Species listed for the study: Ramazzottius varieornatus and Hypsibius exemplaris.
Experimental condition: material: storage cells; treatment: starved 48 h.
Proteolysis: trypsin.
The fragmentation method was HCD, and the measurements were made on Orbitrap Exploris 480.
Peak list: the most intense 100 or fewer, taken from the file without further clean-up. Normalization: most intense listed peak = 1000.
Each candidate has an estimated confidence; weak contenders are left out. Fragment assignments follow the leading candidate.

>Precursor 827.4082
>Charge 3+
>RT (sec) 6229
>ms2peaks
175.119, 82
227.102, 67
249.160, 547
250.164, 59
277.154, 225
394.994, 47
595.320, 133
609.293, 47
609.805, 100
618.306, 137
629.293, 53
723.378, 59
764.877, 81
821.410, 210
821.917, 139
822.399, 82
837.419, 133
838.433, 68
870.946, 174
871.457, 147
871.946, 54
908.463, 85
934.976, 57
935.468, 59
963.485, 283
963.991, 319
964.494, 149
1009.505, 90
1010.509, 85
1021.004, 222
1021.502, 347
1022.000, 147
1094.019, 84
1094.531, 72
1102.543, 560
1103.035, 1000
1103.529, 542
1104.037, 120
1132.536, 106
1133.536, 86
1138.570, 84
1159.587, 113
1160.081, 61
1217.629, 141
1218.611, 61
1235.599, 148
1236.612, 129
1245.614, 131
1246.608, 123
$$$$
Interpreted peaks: no assignments
Putative IDs: no peptide assigned
Measured neutral mass: 2479.203 Da